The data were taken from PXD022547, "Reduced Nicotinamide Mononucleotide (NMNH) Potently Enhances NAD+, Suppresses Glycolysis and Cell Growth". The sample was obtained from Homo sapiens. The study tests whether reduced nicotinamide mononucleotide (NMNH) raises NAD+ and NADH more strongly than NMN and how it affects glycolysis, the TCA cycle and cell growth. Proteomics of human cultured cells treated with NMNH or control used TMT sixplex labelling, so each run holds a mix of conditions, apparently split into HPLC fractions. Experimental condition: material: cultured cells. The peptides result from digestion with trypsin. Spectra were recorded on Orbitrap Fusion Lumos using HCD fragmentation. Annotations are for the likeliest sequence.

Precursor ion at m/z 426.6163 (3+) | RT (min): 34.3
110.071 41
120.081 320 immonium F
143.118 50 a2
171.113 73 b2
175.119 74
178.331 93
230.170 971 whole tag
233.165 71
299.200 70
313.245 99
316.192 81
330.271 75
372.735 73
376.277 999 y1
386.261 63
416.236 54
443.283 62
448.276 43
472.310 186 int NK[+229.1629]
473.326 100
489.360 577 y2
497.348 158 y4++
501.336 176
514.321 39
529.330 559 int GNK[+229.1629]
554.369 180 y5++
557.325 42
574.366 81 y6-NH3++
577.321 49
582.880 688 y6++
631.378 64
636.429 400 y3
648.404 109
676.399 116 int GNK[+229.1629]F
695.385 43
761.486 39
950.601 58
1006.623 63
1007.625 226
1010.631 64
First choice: IGNK[+229.1629]FLK[+229.1629] (near certain)
Chemical formula: C55[13C]8H106N12[15N]2O13
Theoretical neutral mass: 1276.8273 Da
From protein: UDP-glucose 6-dehydrogenase (UGDH, O60701)
Position in protein: 261-267